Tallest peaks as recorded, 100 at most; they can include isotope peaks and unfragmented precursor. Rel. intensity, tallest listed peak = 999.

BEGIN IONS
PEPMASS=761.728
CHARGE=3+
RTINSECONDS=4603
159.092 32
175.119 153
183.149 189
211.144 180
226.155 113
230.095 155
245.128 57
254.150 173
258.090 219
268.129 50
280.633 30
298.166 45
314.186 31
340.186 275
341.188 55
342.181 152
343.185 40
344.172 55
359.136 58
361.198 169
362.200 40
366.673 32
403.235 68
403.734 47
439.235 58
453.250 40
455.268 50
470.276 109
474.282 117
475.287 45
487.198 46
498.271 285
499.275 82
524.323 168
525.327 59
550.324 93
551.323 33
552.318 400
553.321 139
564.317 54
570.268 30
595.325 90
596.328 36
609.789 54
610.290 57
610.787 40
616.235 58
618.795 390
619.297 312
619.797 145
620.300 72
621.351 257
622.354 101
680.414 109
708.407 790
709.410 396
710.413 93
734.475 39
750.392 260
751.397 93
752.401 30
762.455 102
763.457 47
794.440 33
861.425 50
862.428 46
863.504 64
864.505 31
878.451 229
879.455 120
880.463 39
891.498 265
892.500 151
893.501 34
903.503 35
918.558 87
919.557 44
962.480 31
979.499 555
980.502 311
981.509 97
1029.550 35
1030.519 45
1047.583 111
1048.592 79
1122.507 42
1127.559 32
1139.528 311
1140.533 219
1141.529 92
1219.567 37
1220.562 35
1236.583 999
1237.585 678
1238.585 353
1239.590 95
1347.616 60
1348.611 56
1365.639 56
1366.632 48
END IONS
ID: [Carbamidomethyl]-VPPFPLPLEPC[Carbamidomethyl]TQEFLWR 70%
Neutral mass: 2282.162 Da
Ions assigned: imm. W (159.09), y1 (175.12), int. PL-CO (183.15), int. PL (211.14), a2 (226.16), int. PC[Carbamidomethyl]-CO (230.10), int. PF (245.13), b2 (254.15), int. PC[Carbamidomethyl] (258.09), int. PLE (340.19), int. PLE M+1 (341.19), int. PPF (342.18), y2-H2O (343.19), y2-NH3 (344.17), int. PC[Carbamidomethyl]T (359.14), y2 (361.20), y2 M+1 (362.20), int. PPFP (439.24), int. PFPL (455.27), a4 (470.28), y3 (474.28), y3 M+1 (475.29), int. PC[Carbamidomethyl]TQ (487.20), b4 (498.27), b4 M+1 (499.28), int. PLPLE (550.32), int. PLPLE M+1 (551.32), int. PPFPL (552.32), int. PPFPL M+1 (553.32), y8++ (570.27), b5 (595.33), b5 M+1 (596.33), y9-H2O++ (609.79), y9-H2O++ M+1 (610.29), y9-H2O++ M+2 (610.79), int. PC[Carbamidomethyl]TQE (616.24), y9++ (618.80), y9++ M+1 (619.30), y9++ M+2 (619.80), y9++ M+3 (620.30), y4 (621.35), y4 M+1 (622.35), a6 (680.41), b6 (708.41), b6 M+1 (709.41), b6 M+2 (710.41), y5 (750.39), y5 M+1 (751.40), y5 M+2 (752.40), y6-NH3 (861.43), y6-NH3 M+1 (862.43), y6 (878.45), y6 M+1 (879.46), y6 M+2 (880.46), y7-NH3 (962.48), y7 (979.50), y7 M+1 (980.50), y7 M+2 (981.51), b9 (1047.58), b9 M+1 (1048.59), y8-NH3 (1122.51), y8 (1139.53), y8 M+1 (1140.53), y8 M+2 (1141.53), y9 (1236.58), y9 M+1 (1237.59), y9 M+2 (1238.59), y9 M+3 (1239.59), y10-H2O (1347.62), y10-H2O M+1 (1348.61)

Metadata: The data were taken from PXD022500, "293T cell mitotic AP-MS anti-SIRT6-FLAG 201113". Sample: Homo sapiens. Experimental condition: strain: HEK293T; material: cells; treatment: paclitaxel (mitotic arrest); time: mitosis; medium: DMEM with 10% fetal bovine serum; extract: anti-FLAG immunoprecipitation, in-gel digest. The peptides come from proteins digested with trypsin. MS2 spectra: HCD, acquired on Q Exactive HF.